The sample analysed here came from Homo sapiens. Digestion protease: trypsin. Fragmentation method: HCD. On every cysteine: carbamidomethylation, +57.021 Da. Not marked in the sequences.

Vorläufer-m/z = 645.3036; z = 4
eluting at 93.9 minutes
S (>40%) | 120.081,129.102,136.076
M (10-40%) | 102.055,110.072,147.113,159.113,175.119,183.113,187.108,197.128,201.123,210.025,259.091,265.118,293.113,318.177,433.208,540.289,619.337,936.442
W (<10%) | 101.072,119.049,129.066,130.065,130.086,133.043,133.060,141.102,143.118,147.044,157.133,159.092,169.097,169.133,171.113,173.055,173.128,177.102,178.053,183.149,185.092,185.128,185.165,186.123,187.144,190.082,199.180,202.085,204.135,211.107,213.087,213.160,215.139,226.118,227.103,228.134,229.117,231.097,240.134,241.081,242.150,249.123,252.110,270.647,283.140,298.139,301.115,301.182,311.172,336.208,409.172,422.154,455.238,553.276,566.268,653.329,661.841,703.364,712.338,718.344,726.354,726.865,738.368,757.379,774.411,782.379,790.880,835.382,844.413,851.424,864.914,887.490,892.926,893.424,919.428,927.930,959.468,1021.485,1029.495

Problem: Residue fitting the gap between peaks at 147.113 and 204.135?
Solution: Between the peaks lies a gap of 57.022, matching glycine (G), for which the residue mass is 57.021.

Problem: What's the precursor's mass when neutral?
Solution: With 1.00728 as the proton mass, (m/z − 1.00728) × 4 = 2577.185 Da.

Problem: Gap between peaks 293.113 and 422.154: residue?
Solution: Difference 129.041, in line with glutamate (E) (residue mass 129.043).

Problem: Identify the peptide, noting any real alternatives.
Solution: YEEVSVSGFEEFHRAVEQHNGK
Certainty: 99%

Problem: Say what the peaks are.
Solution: 147.113 (y1), 204.135 (y2), 318.177 (y3), 455.238 (y4), 712.338 (y6), 661.841 (y11^2+), 726.354 (y12^2+), 790.880 (y13^2+), 892.926 (y15^2+), 936.442 (y16^2+), 1029.495 (y18^2+), 293.113 (b2), 422.154 (b3), 129.102 (y1-H2O), 130.086 (y1-NH3), 186.123 (y2-H2O), 187.108 (y2-NH3), 433.208 (y8-NH3^2+), 653.329 (y11-NH3^2+), 782.379 (y13-NH3^2+), 927.930 (y16-NH3^2+), 265.118 (a2), 143.118 (internal AV-CO), 171.113 (internal AV), 201.123 (internal EV-CO), 211.107 (internal EV-H2O), 229.117 (internal EV), 231.097 (internal EE-CO), 241.081 (internal EE-H2O), 252.110 (internal HN), 259.091 (internal EE), 101.072 (imm Q), 102.055 (imm E), 110.072 (imm H), 120.081 (imm F), 136.076 (imm Y), 893.424 (y15^2+ iso1)

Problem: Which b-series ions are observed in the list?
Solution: b2 and b3.